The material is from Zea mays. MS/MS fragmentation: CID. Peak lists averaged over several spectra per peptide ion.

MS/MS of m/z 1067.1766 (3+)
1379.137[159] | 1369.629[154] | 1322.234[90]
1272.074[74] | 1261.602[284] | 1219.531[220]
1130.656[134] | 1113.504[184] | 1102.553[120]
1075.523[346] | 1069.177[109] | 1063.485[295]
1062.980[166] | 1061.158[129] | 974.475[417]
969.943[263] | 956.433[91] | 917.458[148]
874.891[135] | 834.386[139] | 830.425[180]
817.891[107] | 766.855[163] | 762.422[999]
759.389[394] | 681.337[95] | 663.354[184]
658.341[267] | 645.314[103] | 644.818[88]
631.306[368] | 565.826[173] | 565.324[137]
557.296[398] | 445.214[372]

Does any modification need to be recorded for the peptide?
Yes - deamidation on N15.

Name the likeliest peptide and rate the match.
HLPLAMVPDQWYDTN[Deamidated]GVWTGSATTLPDGR
Assignment confidence: almost certain, 99%
Alternative assignments: -

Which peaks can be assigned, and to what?
557.296 is y5 | 658.341 is y6 | 759.389 is y7 | 830.425 is y8 | 917.458 is y9 | 1075.523 is y11 | 1261.602 is y12 | 631.306 is y12²⁺ | 766.855 is y15²⁺ | 874.891 is y17²⁺ | 956.433 is y18²⁺ | 1219.531 is y22²⁺ | 663.354 is b6 | 762.422 is b7 | 1102.553 is b10 | 644.818 is b11²⁺ | 834.386 is b14²⁺ | 969.943 is b17²⁺ | 1062.980 is b18²⁺ | 1113.504 is b19²⁺ | 1369.629 is b25-H2O²⁺ | 1061.158 is precursor-H2O³⁺ | 645.314 is b11²⁺ isotope | 1063.485 is b18²⁺ isotope

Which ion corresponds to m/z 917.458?
m/z 917.458 represents y9, namely the last 9 residues (SATTLPDGR), charge 1+.

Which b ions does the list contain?
b6, b7, b10, b11, b14, b17, b18 and b19.

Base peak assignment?
The m/z 762.422 peak is b7, meaning the first 7 residues (HLPLAMV), charge 1+.

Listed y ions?
y5, y6, y7, y8, y9, y11, y12, y15, y17, y18 and y22.